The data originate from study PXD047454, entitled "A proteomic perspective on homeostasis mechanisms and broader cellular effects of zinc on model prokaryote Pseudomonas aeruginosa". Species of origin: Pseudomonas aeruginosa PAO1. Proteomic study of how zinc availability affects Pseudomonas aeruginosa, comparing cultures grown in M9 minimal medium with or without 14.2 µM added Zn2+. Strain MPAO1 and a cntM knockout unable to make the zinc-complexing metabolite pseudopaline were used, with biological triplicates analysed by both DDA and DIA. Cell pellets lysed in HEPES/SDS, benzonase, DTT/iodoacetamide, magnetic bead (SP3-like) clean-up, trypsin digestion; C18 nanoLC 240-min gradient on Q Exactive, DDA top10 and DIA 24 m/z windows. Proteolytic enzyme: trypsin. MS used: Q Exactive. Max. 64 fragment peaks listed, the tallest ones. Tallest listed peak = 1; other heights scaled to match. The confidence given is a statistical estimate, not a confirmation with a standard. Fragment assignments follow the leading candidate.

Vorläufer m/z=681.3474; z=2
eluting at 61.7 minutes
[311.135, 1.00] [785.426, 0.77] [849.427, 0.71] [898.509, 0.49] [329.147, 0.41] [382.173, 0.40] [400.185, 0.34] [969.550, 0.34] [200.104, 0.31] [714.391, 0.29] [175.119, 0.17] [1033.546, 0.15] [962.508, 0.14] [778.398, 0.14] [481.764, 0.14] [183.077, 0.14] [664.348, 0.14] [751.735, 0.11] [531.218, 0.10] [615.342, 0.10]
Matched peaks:
* 175.119 = y1
* 664.348 = y6
* 778.398 = y7
* 849.427 = y8
* 962.508 = y9
* 481.764 = y9^2+
* 1033.546 = y10
* 329.147 = b3
* 400.185 = b4
* 714.391 = y7-CH4SO
* 785.426 = y8-CH4SO
* 898.509 = y9-CH4SO
* 969.550 = y10-CH4SO
* 183.077 = b2-H2O
* 311.135 = b3-H2O
* 382.173 = b4-H2O
* 200.104 = int(AQ)
Call: EAQAIANGM(ox)ALTR (prob. 0.99)
Modifications: oxidation on M9 | Chemical formula: C55H96N18O20S | Theoretical neutral mass: 1360.6769 Da | Mass error: +2.5 ppm | Explained intensity: 95% | Bond coverage: 6 of 12 | Protein: Cytosol aminopeptidase (pepA, O68822) | Observed mass: 1360.680 Da